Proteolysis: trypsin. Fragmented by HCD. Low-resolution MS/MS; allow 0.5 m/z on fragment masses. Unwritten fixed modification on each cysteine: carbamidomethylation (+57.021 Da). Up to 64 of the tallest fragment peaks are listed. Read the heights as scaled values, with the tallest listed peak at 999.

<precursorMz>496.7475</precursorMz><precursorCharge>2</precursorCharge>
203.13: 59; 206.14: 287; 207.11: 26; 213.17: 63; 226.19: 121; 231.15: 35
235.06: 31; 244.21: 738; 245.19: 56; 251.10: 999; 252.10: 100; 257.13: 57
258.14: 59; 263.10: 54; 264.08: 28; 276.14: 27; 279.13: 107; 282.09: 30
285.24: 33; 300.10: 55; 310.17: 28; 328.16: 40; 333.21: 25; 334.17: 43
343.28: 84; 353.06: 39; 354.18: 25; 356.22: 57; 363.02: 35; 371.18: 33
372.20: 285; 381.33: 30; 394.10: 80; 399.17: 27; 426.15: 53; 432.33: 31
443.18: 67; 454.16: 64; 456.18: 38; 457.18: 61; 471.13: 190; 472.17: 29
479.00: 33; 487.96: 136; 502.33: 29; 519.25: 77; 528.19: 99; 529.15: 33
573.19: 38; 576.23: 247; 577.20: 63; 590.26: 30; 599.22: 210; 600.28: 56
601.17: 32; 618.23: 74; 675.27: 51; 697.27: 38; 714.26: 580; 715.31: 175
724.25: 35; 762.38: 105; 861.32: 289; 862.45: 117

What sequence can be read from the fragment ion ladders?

Since the precursor at m/z 496.7475 has charge 2+, its neutral mass is 991.480 Da.

Take water plus a proton (19.018) as the start and read the y series from the C-terminus:
y2 244.21: +225.19 = a gap, perhaps K/Q + P
y3 343.28: +99.07 = V
y4 457.18: +113.90 = N
y5 528.19: +71.01 = A
y6 599.22: +71.03 = A
y7 714.26: +115.04 = D
y8 861.32: +147.06 = F
Gap from the last y ion to MH+: 131.17 = M

b-ion ladder, read starting at the N-terminus, from a single proton (1.007):
b2 279.13: +278.12 = a gap, perhaps D + Y, or F + M, or M + M(+15.99)
b3 394.10: +114.97 = D

That gives MFDAANV{225.19}; these steps do not settle the rest.

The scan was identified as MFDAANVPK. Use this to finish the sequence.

225.19 = PK (calculated 225.148)
Whole peptide: calculated 991.480 Da, measured 991.480.

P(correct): 99%
Interpreted peaks: y_2-H2O 226.19; y_2 244.21; a_2 251.10; b_2 279.13; y_3 343.28; b_3 394.10; y_4 457.18; p-H2O(2+) 487.96; y_5 528.19; y_5+i 529.15; y_6 599.22; y_6+i 600.28; y_7-NH3 697.27; y_7 714.26; y_7+i 715.31; y_8 861.32; y_8+i 862.45